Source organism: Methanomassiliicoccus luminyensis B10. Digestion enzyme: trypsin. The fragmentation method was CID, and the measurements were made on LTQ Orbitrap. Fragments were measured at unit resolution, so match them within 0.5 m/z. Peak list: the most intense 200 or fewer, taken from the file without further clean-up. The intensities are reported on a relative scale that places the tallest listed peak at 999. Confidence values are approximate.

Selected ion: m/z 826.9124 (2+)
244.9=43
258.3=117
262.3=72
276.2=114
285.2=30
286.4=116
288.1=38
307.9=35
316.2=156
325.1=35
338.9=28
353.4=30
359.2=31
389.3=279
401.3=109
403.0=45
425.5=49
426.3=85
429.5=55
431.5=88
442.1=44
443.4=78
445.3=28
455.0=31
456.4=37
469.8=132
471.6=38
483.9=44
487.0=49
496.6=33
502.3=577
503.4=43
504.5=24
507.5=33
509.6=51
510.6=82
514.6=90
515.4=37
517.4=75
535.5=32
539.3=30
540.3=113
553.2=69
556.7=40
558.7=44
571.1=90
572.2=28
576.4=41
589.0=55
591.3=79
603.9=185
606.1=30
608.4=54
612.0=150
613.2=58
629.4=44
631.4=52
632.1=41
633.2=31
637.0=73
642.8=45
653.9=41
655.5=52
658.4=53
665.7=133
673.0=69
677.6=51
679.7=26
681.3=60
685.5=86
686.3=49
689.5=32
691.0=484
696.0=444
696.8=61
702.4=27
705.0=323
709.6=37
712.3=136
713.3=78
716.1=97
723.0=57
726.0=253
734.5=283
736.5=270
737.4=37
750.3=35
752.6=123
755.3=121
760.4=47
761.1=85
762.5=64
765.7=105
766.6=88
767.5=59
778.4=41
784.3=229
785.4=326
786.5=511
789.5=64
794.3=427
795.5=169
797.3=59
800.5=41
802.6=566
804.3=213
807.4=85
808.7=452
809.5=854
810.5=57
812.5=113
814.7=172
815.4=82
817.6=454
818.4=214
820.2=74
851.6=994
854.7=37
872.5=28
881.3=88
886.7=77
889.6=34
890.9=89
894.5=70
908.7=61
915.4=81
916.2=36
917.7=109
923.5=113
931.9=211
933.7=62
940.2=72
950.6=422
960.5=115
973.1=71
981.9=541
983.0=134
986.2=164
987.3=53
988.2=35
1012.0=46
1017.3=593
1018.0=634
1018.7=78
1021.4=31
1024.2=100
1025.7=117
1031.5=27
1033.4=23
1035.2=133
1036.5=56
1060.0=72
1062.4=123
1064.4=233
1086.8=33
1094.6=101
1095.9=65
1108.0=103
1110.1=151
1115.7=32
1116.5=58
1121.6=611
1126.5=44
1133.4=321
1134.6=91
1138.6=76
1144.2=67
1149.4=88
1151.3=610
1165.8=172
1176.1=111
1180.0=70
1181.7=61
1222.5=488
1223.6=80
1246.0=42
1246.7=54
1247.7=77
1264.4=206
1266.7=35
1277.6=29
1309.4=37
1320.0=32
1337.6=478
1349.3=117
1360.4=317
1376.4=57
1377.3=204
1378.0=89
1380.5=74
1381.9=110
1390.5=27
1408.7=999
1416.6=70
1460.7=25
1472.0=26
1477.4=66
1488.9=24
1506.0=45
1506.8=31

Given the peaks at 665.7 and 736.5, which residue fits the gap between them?
Subtraction gives 70.8, which matches the residue mass of alanine (A) (71.0).

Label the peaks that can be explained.
276.2  y2
389.3  y3
502.3  y4
665.7  y5
736.5  y6
851.6  y7
426.3  y7++
950.6  y8
1064.4  y9
1121.6  y10
1222.5  y11
612.0  y11++
1337.6  y12
1408.7  y13
705.0  y13++
316.2  b3
802.6  b8
1151.3  b11
1264.4  b12
784.3  b8-H2O
1133.4  b11-H2O
288.1  a3
817.6  parent-H2O++
503.4  y4 isotope
737.4  y6 isotope
1223.6  y11 isotope

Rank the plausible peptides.
MLADTGNVDAYLIEK (confidence 0.99)